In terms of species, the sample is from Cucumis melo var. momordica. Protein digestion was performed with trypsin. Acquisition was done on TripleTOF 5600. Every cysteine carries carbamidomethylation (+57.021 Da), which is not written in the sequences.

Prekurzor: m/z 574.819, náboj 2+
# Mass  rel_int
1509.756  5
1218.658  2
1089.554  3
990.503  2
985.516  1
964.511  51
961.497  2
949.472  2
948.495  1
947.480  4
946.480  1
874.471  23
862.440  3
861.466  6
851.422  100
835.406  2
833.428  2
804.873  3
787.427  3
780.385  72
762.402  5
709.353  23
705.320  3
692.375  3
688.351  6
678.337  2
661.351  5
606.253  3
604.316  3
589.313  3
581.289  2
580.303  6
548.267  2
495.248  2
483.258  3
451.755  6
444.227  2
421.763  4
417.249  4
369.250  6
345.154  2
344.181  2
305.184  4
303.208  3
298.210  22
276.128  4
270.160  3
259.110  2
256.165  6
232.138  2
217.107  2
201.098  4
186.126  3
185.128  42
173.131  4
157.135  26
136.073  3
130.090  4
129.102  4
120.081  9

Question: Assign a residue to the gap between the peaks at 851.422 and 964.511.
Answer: The peaks are 113.089 apart, matching leucine or isoleucine (L/I) with residue mass 113.084.

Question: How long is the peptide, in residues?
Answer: A total of 11 residues.

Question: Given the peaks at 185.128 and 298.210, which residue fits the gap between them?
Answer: With a residue mass of 113.084, leucine or isoleucine (L/I) matches the gap of 113.082.

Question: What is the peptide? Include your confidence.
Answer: ALIAAEYNGVK [near certain, 99%]

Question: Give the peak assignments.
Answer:
| m/z | ion |
|---|---|
| 303.208 | y3 |
| 417.249 | y4 |
| 580.303 | y5 |
| 709.353 | y6 |
| 780.385 | y7 |
| 851.422 | y8 |
| 964.511 | y9 |
| 185.128 | b2 |
| 298.210 | b3 |
| 369.250 | b4 |
| 129.102 | y1-18 |
| 833.428 | y8-18 |
| 947.480 | y9-17 |
| 985.516 | b10-17 |
| 157.135 | a2 |
| 256.165 | int. IAA |
| 136.073 | imm Y |

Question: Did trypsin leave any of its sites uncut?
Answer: Zero missed sites.

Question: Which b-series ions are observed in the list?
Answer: b2, b3 and b4.